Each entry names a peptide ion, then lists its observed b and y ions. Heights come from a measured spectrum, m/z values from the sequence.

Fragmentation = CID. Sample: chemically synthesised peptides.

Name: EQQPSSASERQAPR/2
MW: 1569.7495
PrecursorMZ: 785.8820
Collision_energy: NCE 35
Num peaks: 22
258.108 10 b2
272.172 60 y2
343.209 50 y3
386.167 10 b3
457.744 10 y8^2
471.267 120 y4
501.260 20 y9^2
593.302 180 y11^2
627.369 280 y5
657.284 90 b6
721.361 999 y13^2
728.321 20 b7
756.411 50 y6
843.443 20 y7
914.480 40 y8
944.396 50 b9
1001.512 20 y9
1100.497 60 b10
1185.597 50 y11
1228.555 40 b11
1299.592 110 b12
1396.645 40 b13

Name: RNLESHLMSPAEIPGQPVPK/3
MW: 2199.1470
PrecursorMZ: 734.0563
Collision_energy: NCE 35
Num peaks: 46
244.166 70 y2
257.143 10 b4^2
361.713 20 y7^2
369.188 230 b6^2
384.235 10 b3
418.255 20 y8^2
425.730 230 b7^2
440.287 50 y4
482.777 20 y9^2
491.250 110 b8^2
513.278 70 b4
518.295 10 y10^2
534.766 380 b9^2
566.822 280 y11^2
568.345 40 y5
583.293 80 b10^2
600.310 60 b5
610.338 80 y12^2
618.811 90 b11^2
625.367 50 y6
683.333 809 b12^2
722.420 999 y7
737.369 20 b6
739.875 40 b13^2
788.401 60 b14^2
800.929 20 y15^2
835.504 160 y8
844.445 60 y16^2
850.453 130 b7
880.941 190 b16^2
908.967 30 y17^2
929.467 30 b17^2
964.546 90 y9
965.509 90 y18^2
979.002 310 b18^2
981.493 160 b8
1027.528 40 b19^2
1035.583 70 y10
1068.526 190 b9
1132.636 310 y11
1165.578 20 b10
1219.668 160 y12
1350.709 40 y13
1365.658 20 b12
1463.793 10 y14
1478.742 30 b13

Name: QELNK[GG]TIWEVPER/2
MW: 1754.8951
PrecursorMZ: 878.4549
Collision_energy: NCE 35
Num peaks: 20
401.214 999 y3
485.235 10 b4
500.283 410 y4
629.325 260 y5
636.341 50 y9^2
693.362 80 y10^2
727.373 20 b5
749.904 100 y11^2
814.426 20 y12^2
815.405 569 y6
828.421 20 b6
928.489 140 y7
941.505 70 b7
1029.536 240 y8
1127.584 40 b8
1256.627 70 b9
1271.674 40 y9
1355.695 250 b10
1385.717 30 y10
1498.801 20 y11

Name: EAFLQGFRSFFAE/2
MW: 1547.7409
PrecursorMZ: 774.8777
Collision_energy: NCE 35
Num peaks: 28
219.098 40 y2
348.155 150 b3
366.166 320 y3
461.239 80 b4
513.234 80 y4
518.764 30 b9^2
544.762 60 y9^2
589.298 150 b5
592.298 220 b10^2
600.266 210 y5
601.304 230 y10^2
646.320 50 b6
665.833 739 b11^2
674.838 250 y11^2
701.351 819 b12^2
710.356 40 y12^2
756.367 420 y6
793.388 50 b7
903.436 130 y7
949.489 470 b8
960.457 999 y8
1036.521 150 b9
1088.516 420 y9
1183.589 899 b10
1201.600 180 y10
1330.658 430 b11
1348.668 30 y11
1401.695 60 b12

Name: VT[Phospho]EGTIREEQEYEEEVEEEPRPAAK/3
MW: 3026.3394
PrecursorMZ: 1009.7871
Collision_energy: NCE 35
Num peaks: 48
320.200 19 y6^2
386.240 130 y4
449.243 55 y8^2
467.154 55 b4
483.718 37 b8^2
513.764 55 y9^2
542.341 37 y5
563.299 148 y10^2
568.201 19 b5
612.269 37 b10^2
627.820 74 y11^2
639.394 999 y6
681.286 37 b6
692.341 130 y12^2
756.862 55 y13^2
768.436 333 y7
822.843 74 b13^2
837.387 37 b7
838.394 333 y14^2
887.364 55 b14^2
897.479 407 y8
902.915 611 y15^2
951.886 222 b15^2
966.429 92 b8
1001.420 55 b16^2
1026.521 315 y9
1031.466 74 y17^2
1065.941 55 b17^2
1095.472 37 b9
1125.590 240 y10
1130.463 19 b18^2
1174.038 37 y19^2
1194.984 130 b19^2
1223.530 19 b10
1230.580 55 y20^2
1254.632 185 y11
1281.104 19 y21^2
1309.615 92 y22^2
1321.561 130 b21^2
1352.573 37 b11
1383.675 111 y12
1405.606 19 b23^2
1441.124 37 b24^2
1512.718 37 y13
1515.636 19 b12
1675.781 37 y14
1773.721 19 b14
1804.824 74 y15

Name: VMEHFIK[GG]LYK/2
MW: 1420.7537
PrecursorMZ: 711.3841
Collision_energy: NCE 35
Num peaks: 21
231.116 50 b2
310.176 240 y2
360.159 30 b3
423.260 240 y3
497.218 210 b4
500.258 30 b7^2
531.808 999 y7^2
556.800 60 b8^2
596.330 360 y8^2
638.331 190 b9^2
644.286 529 b5
661.850 619 y9^2
665.398 589 y4
757.370 450 b6
778.482 719 y5
925.551 939 y6
999.508 270 b7
1062.609 460 y7
1112.592 390 b8
1191.652 300 y8
1275.655 370 b9

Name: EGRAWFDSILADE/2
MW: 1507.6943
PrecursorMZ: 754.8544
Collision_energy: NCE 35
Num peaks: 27
263.087 130 y2
334.124 100 y3
343.172 20 b3
414.210 40 b4
431.696 20 b7^2
447.209 200 y4
475.212 20 b8^2
531.754 80 b9^2
560.293 50 y5
588.296 280 b10^2
600.289 100 b5
623.814 340 b11^2
647.325 90 y6
661.822 40 y11^2
681.328 999 b12^2
690.333 70 y12^2
747.357 250 b6
762.352 20 y7
862.384 130 b7
909.420 110 y8
949.416 110 b8
1062.500 430 b9
1095.499 30 y9
1166.536 20 y10
1175.584 340 b10
1246.621 250 b11
1361.648 30 b12

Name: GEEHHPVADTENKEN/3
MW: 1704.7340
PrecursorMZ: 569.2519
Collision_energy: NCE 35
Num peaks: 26
187.071 82 b2
344.146 164 b6^2
367.669 115 y6^2
393.680 770 b7^2
429.199 508 b8^2
453.173 49 b4
486.712 999 b9^2
504.241 360 y4
537.236 262 b10^2
558.762 852 y10^2
590.232 802 b5
601.757 508 b11^2
633.284 115 y5
658.779 49 b12^2
687.284 852 b6
695.821 164 y12^2
722.826 475 b13^2
734.332 344 y6
760.342 377 y13^2
786.353 33 b7
787.348 508 b14^2
849.358 311 y7
857.390 82 b8
920.396 835 y8
972.417 82 b9
1116.517 33 y10

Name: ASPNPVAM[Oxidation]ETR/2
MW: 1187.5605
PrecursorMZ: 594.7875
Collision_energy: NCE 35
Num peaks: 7
276.167 10 y2
370.172 20 b4
515.753 999 y9^2
559.269 10 y10^2
566.293 10 b6
623.282 20 y5
819.403 110 y7

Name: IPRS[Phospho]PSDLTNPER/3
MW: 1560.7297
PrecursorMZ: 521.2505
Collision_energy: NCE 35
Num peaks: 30
175.119 60 y1
201.111 90 y3^2
211.144 20 b2
258.132 60 y4^2
267.625 20 b4^2
304.162 40 y2
308.656 70 y5^2
359.668 80 b6^2
365.198 120 y6^2
367.245 20 b3
401.214 999 y3
417.181 589 b7^2
422.712 10 y7^2
466.228 140 y8^2
473.723 250 b8^2
515.257 919 y4
534.244 30 b4
581.269 370 b10^2
598.253 10 y10^2
616.305 709 y5
629.795 20 b11^2
676.304 200 y11^2
694.316 40 b12^2
718.328 40 b6
724.830 410 y12^2
729.389 190 y6
833.355 270 b7
844.416 90 y7
946.439 60 b8
1161.530 20 b10